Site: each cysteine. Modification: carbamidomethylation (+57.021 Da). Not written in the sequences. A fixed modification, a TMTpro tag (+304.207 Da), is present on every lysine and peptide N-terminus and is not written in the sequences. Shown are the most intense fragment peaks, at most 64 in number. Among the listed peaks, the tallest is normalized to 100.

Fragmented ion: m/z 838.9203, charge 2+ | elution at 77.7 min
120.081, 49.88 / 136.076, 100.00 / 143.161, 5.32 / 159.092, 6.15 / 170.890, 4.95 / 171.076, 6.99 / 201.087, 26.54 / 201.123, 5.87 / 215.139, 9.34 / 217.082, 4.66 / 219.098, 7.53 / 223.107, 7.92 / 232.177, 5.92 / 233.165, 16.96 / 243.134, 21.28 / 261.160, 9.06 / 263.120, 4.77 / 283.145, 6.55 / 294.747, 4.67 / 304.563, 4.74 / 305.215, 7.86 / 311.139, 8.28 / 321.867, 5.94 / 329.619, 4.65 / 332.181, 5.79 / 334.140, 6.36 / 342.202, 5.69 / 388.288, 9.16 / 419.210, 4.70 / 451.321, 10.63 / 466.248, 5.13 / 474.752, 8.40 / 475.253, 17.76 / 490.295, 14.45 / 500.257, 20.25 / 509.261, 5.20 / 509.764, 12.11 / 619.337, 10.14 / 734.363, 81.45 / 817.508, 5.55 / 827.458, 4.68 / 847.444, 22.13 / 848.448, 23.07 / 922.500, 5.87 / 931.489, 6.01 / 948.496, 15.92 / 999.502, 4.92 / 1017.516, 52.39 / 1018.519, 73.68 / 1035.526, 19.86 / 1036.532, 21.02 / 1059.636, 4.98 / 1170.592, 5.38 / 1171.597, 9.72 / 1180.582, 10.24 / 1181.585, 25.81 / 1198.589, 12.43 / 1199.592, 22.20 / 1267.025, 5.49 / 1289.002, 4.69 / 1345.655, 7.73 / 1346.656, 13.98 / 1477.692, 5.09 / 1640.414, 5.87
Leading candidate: GQEDLTSYFLEA [0.99]
Elemental formula: C69[13C]7H114N14[15N]2O26 | Monoisotopic mass: 1675.8266 Da | Share of listed intensity explained: 60% | Bonds covered: 9 of 11 | From protein: Ral GTPase-activating protein subunit alpha-1 (Ralgapa1, Q6GYP7) | Position in protein: 202-213 | Organism: Mus musculus | Peptide ends: one end was not made by the enzyme | Residues the ladder does not order: G1-Q2, E11-A12
Labelled peaks: {"136.076": "imm Y", "734.363": "b4", "1017.516": "b7-H2O", "120.081": "imm F", "201.087": "y2-H2O", "848.448": "b5 13C", "847.444": "b5", "243.134": "int. LE", "1036.532": "b7 13C", "1035.526": "b7", "233.165": "int. FL-CO", "948.496": "b6", "490.295": "b2", "1198.589": "b8", "1180.582": "b8-H2O", "619.337": "b3", "215.139": "int. LT", "261.160": "int. FL", "311.139": "int. YF", "305.215": "cleaved tag", "1345.655": "b9", "219.098": "y2", "283.145": "int. YF-CO", "332.181": "y3", "1170.592": "a8"}

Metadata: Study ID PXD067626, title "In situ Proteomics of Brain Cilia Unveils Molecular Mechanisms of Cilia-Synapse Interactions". Sample origin: Mus musculus. Experimental condition: extract: streptavidin-enriched biotinylated proteins; fraction: fraction 3. Enzyme used for proteolysis: trypsin. The technique used to fragment the peptides was HCD.